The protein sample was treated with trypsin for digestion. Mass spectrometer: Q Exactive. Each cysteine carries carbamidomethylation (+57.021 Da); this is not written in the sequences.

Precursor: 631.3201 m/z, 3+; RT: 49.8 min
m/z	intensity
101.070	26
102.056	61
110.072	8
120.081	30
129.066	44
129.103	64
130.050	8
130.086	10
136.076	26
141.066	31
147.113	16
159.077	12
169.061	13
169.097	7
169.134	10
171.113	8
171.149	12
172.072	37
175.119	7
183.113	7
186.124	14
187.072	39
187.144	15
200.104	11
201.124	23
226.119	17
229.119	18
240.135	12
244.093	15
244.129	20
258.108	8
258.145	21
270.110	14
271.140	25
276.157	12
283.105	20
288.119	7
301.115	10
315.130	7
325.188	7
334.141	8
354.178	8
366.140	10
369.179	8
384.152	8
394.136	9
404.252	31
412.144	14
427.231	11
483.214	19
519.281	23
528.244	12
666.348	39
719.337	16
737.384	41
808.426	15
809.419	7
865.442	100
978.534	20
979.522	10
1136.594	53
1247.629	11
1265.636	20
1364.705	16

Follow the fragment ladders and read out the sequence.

The neutral mass calculated from the precursor m/z 631.3201 and charge 3+ is 1890.938 Da.

Starting from water plus a proton (19.018), the y series reads from the C-terminus:
y1 147.113: +128.095 = K
y2 276.157: +129.044 = E
y3 404.252: +128.095 = K
y4 519.281: +115.029 = D
y5 666.348: +147.067 = F
y6 737.384: +71.036 = A
y7 808.426: +71.042 = A
y8 865.442: +57.016 = G
y9 978.534: +113.092 = L/I
y11 1136.594: +158.060 = a mass that would fit A + S, or G + T
y12 1265.636: +129.042 = E
y13 1364.705: +99.069 = V
The last y ion falls 527.24 short of MH+, which corresponds to a gap, left open

Take a proton (1.007) as the start and read the b series from the N-terminus:
b(n) 129.066: +128.059 = a mass that would fit Q, or A + G
b(n) 258.108: +129.042 = E
b(n) 315.130: +57.022 = G
b(n) 528.244: +213.114 = a mass that would fit G + R, or N + V

From these steps alone: <128.059>EG<213.114>VE<158.060>LGAAFDKEK. I and L are not distinguished.

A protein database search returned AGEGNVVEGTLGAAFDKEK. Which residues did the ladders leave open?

AG accounts for the 128.059 gap (calc. 128.059).
NV accounts for the 213.114 gap (calc. 213.111).
GT accounts for the 158.060 gap (calc. 158.069).
Calculated mass 1890.932 Da; observed 1890.938 Da.

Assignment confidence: secure, 99%
Marked peaks:
- 101.07: a2
- 102.06: immonium E
- 120.08: immonium F
- 129.07: b2
- 129.10: y1-H2O
- 130.09: y1-NH3
- 141.07: int(GT-H2O)
- 147.11: y1
- 159.08: int(GT)
- 169.06: int(GE-H2O)
- 171.11: int(LG)
- 172.07: int(GN)
- 187.07: int(GE)
- 200.10: int(GAA)
- 201.12: int(VE-CO)
- 229.12: int(VE)
- 244.09: int(GEG)
- 244.13: int(DK)
- 258.11: b3
- 258.15: y2-H2O
- 270.11: int(EGT-H2O)
- 271.14: int(GNV)
- 276.16: y2
- 283.11: int(EGN-H2O)
- 288.12: int(EGT)
- 301.12: int(EGN)
- 315.13: b4
- 334.14: int(AFD)
- 404.25: y3
- 412.14: b5-NH3
- 519.28: y4
- 528.24: b6
- 666.35: y5
- 737.38: y6
- 808.43: y7
- 809.42: y16-NH3++
- 865.44: y8
- 978.53: y9
- 1136.59: y11
- 1247.63: y12-H2O
- 1265.64: y12
- 1364.71: y13